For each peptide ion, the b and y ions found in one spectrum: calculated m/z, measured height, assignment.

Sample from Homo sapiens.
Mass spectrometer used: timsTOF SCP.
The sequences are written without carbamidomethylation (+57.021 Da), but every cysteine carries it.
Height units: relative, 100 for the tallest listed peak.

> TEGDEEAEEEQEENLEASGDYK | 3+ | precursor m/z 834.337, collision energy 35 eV
310.176  35% y2+
425.203  46% y3+
482.225  46% y4+
532.189  47% b5+
563.257  16% y10++
569.257  76% y5+
640.294  100% y6+
661.231  55% b6+
691.807  71% y12++
732.268  43% b7+
769.336  76% y7+
820.850  5% y14++
861.311  21% b8+
882.420  37% y8+
990.353  46% b9+
996.463  36% y9+
1119.396  32% b10+
1125.506  28% y10+
1135.956  64% y20++
1254.548  38% y11+
1376.497  36% b12+

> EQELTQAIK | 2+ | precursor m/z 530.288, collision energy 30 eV
331.234  61% y3+
387.151  33% b3+
459.293  72% y4+
500.235  45% b4+
560.340  100% y5+
601.283  25% b5+
673.424  72% y6+
802.467  81% y7+
930.525  34% y8+

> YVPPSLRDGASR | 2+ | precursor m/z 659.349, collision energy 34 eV
390.210  100% y4+
457.245  98% b4+
505.237  61% y5+
928.489  53% b8+
958.506  64% y9+

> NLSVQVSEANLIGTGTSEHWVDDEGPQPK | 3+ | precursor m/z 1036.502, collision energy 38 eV
315.166  42% b3+
414.235  65% b4+
526.298  32% y5+
542.293  53% b5+
641.362  31% b6+
728.394  61% b7+
891.900  66% y16++
920.411  100% y17++
1126.035  44% y21++
1190.556  76% y22++
1234.072  66% y23++